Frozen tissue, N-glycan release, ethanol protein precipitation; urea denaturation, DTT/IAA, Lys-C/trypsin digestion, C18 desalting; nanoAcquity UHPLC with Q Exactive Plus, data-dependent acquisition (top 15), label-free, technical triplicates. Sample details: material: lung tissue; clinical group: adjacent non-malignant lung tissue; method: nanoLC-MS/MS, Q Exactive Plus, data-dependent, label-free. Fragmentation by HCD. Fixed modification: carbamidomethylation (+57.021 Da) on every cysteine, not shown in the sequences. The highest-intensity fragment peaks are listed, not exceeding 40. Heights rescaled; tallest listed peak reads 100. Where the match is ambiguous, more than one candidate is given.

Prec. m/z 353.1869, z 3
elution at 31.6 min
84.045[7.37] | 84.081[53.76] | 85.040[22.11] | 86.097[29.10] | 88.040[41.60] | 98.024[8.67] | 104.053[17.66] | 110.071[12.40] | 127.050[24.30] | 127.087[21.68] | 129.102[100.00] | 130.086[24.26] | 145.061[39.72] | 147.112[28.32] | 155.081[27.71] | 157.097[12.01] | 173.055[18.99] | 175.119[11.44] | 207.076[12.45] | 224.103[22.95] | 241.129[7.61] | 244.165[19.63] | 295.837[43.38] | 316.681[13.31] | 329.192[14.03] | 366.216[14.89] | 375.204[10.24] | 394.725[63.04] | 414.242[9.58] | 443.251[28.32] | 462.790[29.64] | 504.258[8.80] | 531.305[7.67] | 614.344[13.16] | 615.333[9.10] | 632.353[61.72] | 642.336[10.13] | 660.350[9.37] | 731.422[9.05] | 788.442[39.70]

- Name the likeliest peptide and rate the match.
  DGPGVTRPMK (prob. 0.99)

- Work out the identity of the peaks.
  84.08 immonium K-NH3, 88.04 a1, 104.05 immonium M, 127.09 int GP-CO, 129.10 y1-H2O, 130.09 y1-NH3, 145.06 a2, 147.11 y1, 155.08 int GP, 157.10 int GV, 173.06 b2, 295.84 y8+++, 316.68 y5++, 366.22 y6++, 375.20 y3, 394.73 y7++, 414.24 int GVTR, 443.25 y8++, 531.31 y4, 614.34 y5-H2O, 632.35 y5, 731.42 y6, 788.44 y7